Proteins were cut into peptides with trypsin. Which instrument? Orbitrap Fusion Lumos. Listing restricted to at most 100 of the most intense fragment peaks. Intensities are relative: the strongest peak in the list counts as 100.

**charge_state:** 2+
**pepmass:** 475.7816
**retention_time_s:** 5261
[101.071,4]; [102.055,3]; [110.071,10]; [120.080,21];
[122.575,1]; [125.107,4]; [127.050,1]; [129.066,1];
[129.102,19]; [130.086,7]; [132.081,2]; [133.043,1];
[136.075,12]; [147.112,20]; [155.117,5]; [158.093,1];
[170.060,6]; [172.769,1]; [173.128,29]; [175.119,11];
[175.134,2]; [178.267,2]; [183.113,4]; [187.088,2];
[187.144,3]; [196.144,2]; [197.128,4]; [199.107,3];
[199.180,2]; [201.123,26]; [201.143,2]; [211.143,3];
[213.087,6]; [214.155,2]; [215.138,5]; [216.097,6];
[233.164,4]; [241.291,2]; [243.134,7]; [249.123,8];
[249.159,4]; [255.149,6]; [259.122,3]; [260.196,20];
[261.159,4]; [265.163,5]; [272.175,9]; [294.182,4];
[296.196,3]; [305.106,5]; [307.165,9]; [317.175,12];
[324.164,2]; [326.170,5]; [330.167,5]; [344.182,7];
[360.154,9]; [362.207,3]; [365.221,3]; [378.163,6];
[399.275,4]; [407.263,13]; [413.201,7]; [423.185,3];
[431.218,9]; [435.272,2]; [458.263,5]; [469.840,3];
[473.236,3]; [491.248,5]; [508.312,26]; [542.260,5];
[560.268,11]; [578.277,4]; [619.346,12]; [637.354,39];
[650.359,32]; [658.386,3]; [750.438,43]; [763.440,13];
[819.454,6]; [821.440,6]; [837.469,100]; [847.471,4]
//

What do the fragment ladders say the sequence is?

Neutral precursor mass: 949.549 Da, from m/z 475.7816 at charge 2+.

Beginning at water plus a proton (19.018), read the y ions from the C-terminus:
y1 147.112: +128.094 = K
y2 260.196: +113.084 = L/I
y3 407.263: +147.067 = F
y4 508.312: +101.049 = T
y5 637.354: +129.042 = E
y6 750.438: +113.084 = L/I
y7 837.469: +87.031 = S
Last y ion to MH+: 113.09 = L/I

The peptide assignment is LSIETFLK, for which the calculated mass is 949.548 Da. The mass differences alone cannot distinguish L from I.

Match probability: 99%
Fragment annotation: 147.112 y1; 260.196 y2; 407.263 y3; 508.312 y4; 637.354 y5; 750.438 y6; 837.469 y7; 201.123 b2; 129.102 y1-H2O; 130.086 y1-NH3; 619.346 y5-H2O; 819.454 y7-H2O; 183.113 b2-H2O; 296.196 b3-H2O; 173.128 a2; 215.138 int(IE-CO); 233.164 int(FL-CO); 243.134 int(IE); 249.123 int(TF); 261.159 int(FL); 326.170 int(IET-H2O); 330.167 int(SIE); 344.182 int(IET); 360.154 int(ETF-H2O); 362.207 int(TFL); 378.163 int(ETF); 491.248 int(IETF); 102.055 imm. E; 120.080 imm. F